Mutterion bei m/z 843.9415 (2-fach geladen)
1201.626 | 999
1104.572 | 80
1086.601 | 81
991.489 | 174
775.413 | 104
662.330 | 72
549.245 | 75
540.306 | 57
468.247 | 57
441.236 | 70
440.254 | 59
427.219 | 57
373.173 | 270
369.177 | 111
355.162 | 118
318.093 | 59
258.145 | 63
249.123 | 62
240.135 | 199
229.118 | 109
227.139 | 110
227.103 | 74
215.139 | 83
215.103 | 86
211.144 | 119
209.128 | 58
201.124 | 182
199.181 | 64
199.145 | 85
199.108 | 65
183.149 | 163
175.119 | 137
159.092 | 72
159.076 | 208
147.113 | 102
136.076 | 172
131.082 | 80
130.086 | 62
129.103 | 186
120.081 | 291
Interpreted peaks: {"549.245": "y(4)", "662.330": "y(5) +L", "775.413": "y(6) +L", "991.489": "y(8) +SE", "1104.572": "y(9) +L", "1201.626": "y(10) +P", "159.076": "b(2) +GT", "258.145": "b(3) +V", "373.173": "b(4) +D", "240.135": "b(3)-H2O", "355.162": "b(4)-H2O", "468.247": "b(5)-H2O", "131.082": "a(2)", "183.149": "int(IP-CO)", "201.124": "int(TV)", "211.144": "int(IP)", "215.103": "int(VD)", "229.118": "int(DI)", "427.219": "int(PLSE)", "540.306": "int(PLSEL)"}
Peptide matches: {"GTVDIPLSELLC(+57.02)VRD": "confident, 99%"}
Mods: carbamidomethylation on C12
Formula: C72H123N19O25S
Theoretical neutral mass: 1685.8658 Da
Mass error: +1.6 ppm
Intensity explained: 62%
Cleavages seen: 9 of 14
Protein match: Lipoprotein (TDE_2164, Q73KQ3)
Position in protein: 213-227
Observed mass: 1685.868 Da
Residues whose order the peaks leave open: G1-T2, S8-E9, C12-D15

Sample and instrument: The origin of the sample is Treponema denticola ATCC 35405. Conditions of this sample: strain: ATCC 35405. Protein digestion was performed with trypsin. These are HCD spectra acquired on Q Exactive.